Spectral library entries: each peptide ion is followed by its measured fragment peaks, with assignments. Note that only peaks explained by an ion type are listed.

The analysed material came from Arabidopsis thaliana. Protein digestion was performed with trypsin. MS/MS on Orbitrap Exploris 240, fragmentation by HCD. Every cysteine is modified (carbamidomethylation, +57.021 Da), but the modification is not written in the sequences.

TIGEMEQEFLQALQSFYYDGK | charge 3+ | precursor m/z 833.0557
120.081 100 F immonium
129.103 8 y1-H2O
130.087 9 y1-NH3
136.076 30 Y immonium
147.113 6 y1
187.144 58 a2
204.135 23 y2
215.140 18 b2
242.151 12 int LQ
313.189 12 int LQA
319.161 23 y3
645.291 17 y5
792.365 14 y6
861.377 8 y7-H2O
879.387 31 y7
918.392 26 b8
989.441 11 y8-H2O
990.432 18 y8-NH3
1007.451 19 y8
1047.455 11 b9-H2O
1065.461 14 b9
1120.544 16 y9
1191.576 14 y10
Estimated probability: 99%

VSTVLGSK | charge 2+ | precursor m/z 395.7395
129.103 100 y1-H2O
130.087 31 y1-NH3
147.113 50 y1
159.113 33 a2
169.098 9 b2-H2O
187.108 20 b2
234.146 14 y2
270.146 20 b3-H2O
291.167 33 y3
404.251 40 y4
503.320 12 y5
604.367 35 y6
691.404 57 y7
Estimated probability: 99%

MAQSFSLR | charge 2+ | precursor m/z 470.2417
120.081 100 F immonium
175.090 22 a2
175.119 16 y1
203.085 7 b2
288.207 7 y2
375.236 6 y3
522.307 6 y4
609.338 20 y5
720.378 5 y6-NH3
737.397 18 y6
747.347 10 b7-H2O
808.439 15 y7
Estimated probability: 99%